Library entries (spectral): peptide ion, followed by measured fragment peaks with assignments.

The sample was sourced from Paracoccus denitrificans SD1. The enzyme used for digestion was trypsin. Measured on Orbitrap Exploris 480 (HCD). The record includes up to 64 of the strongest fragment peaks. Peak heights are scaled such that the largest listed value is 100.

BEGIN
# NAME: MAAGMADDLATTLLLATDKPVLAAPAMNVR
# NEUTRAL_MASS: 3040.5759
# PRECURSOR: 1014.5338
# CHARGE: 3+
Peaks
215.0849  5; 241.0996  11; 255.1453  10; 260.1066  15 "internal AGM";
274.1217  23 "b3"; 286.1223  7; 303.1496  11 "a4"; 312.1387  6;
331.1432  39 "b4"; 357.1613  7; 369.1602  6; 386.1854  45;
391.1465  6; 402.1795  12; 434.1902  7 "a5"; 446.1717  9;
457.2221  14; 462.1814  16 "b5"; 500.3085  6; 533.2211  8 "b6";
633.8721  11 "y12^2"; 674.2802  3; 687.3633  33 "y6"; 712.3397  6;
745.3218  6; 758.3973  28 "y7"; 763.2740  6 "b8"; 777.4316  8 "y15^2";
801.3999  6; 825.4207  6; 829.4337  20 "y8"; 833.9697  10 "y16^2";
843.4347  7; 858.3636  5; 890.5165  10 "y17^2"; 914.4712  7;
942.5226  12 "y9"; 947.0539  10 "y18^2"; 997.5751  17 "y19^2"; 1009.5485  7;
1027.5701  6; 1048.1012  32 "y20^2"; 1083.6212  42 "y21^2"; 1138.6388  88 "y11";
1140.1647  22 "y22^2"; 1197.6748  26 "y23^2"; 1255.1970  52 "y24^2"; 1266.7340  23 "y12";
1281.7402  4; 1290.7159  53 "y25^2"; 1291.2118  100 "y25^2 M+1"; 1356.2289  12 "y26^2";
1381.7598  16 "y13"; 1384.7494  23 "y27^2"; 1420.2645  9 "y28^2"; 1420.7605  26 "y28^2 M+1";
1421.7429  12; 1456.2794  3; 1460.7587  10; 1482.8102  24 "y14";
1553.8531  33 "y15"; 1666.9321  21 "y16"; 1780.0177  12 "y17"; 1894.1071  6
END
Probability: 99%

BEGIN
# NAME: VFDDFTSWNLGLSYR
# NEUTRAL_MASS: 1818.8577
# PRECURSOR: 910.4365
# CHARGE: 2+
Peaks
129.1025  24; 136.0753  17 "imm. Y"; 143.1175  8; 155.0810  22;
159.0913  8 "imm. W"; 169.1335  19; 175.1185  28 "y1"; 197.1295  24;
201.1229  7 "internal LS"; 203.0848  16; 214.1548  22; 218.1500  8;
219.1492  60 "a2"; 226.1187  6; 226.1543  6; 235.1082  6 "internal FD-CO";
242.1494  19; 247.1440  30 "b2"; 254.1499  15; 263.1030  20 "internal FD";
325.1859  7; 338.1800  6 "y2"; 345.1598  6; 362.1697  15 "b3";
378.1299  29 "internal FDD"; 425.2130  32 "y3"; 444.2411  7; 461.1662  8;
477.1975  26 "b4"; 497.2029  7; 595.3184  58 "y5"; 708.4060  21 "y6";
713.4346  12; 774.4421  6; 820.3912  6; 822.4448  62 "y7";
850.4899  8; 873.9008  7; 874.3970  20; 875.3860  8;
882.9043  6; 883.4191  11; 927.4714  7; 997.5549  6;
1008.5236  56 "y8"; 1025.0463  7; 1031.5470  7; 1060.4738  13;
1063.4885  8; 1082.5581  20; 1095.5586  96 "y9"; 1179.5638  6;
1184.5945  7; 1186.5250  6; 1189.5178  7; 1196.6063  100 "y10";
1228.1083  6; 1262.6807  8; 1343.6798  32 "y11"; 1362.7108  19;
1375.5859  6; 1376.5928  6; 1458.7039  25 "y12"; 1573.7288  60 "y13"
END
Probability: 99%